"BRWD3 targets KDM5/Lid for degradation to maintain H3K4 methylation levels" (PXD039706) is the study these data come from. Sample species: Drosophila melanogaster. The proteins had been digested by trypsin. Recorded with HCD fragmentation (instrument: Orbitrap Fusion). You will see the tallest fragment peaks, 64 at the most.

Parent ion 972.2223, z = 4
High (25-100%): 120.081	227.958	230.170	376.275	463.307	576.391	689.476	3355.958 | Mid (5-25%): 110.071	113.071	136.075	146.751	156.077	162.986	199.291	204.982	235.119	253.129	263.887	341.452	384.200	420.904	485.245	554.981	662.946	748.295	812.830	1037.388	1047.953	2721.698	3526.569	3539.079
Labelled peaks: y1 (376.28), y2 (463.31), y3 (576.39), y4 (689.48), b6 (1037.39), imm(H) (110.07), imm(F) (120.08), intact tag (230.17)
Matches:
#1 [TMT6plex]-EC[Carbamidomethyl]ENC[Carbamidomethyl]DC[Carbamidomethyl]LQGFQLTHSLGGGTGSGMGTLLISK[TMT6plex]	0.60